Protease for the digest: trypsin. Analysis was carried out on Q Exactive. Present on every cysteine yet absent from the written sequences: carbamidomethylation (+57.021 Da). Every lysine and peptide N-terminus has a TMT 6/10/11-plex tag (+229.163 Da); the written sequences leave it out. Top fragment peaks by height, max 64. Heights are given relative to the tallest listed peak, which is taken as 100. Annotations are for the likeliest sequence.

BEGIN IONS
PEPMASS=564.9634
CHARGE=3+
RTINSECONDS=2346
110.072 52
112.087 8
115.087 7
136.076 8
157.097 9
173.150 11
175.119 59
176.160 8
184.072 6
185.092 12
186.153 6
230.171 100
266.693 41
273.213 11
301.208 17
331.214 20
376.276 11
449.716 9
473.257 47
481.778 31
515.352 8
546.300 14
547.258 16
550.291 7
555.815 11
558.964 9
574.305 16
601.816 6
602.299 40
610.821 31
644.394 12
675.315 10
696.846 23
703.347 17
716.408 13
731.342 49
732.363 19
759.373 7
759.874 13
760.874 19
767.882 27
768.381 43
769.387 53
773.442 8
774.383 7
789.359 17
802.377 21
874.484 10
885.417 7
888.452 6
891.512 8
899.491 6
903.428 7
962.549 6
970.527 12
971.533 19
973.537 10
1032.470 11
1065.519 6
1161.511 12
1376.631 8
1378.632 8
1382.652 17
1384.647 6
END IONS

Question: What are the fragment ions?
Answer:
230.17 whole tag
175.12 y1
731.34 b5
473.26 b3
266.69 y2 2+
602.30 b4
610.82 y8 2+
481.78 y6 2+
696.85 y10 2+
802.38 b6
331.21 y3 2+
703.35 a5
301.21 b1
574.31 a4
546.30 y7 2+
1161.51 b9
644.39 y3-NH3
273.21 a1
1032.47 b8
874.48 y5-NH3
558.96 precursor-H2O 3+
891.51 y5
112.09 immonium R-NH3
773.44 y4-NH3
515.35 y2-NH3
885.42 b7-H2O
774.38 a6
903.43 b7
601.82 y8-H2O 2+
962.55 y6

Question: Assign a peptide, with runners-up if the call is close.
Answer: AGDEEATEEKR, 99%

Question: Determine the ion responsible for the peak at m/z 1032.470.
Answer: m/z 1032.470 = b8; the first 8 residues (AGDEEATE), charge 1+.

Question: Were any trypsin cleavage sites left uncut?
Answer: 1 skipped, after K10.

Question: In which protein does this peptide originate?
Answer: Enhancer of translation termination 1 (ETT1, Q08421), residues 119 to 129.

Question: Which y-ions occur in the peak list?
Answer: y1, y2, y3, y5, y6, y7, y8 and y10.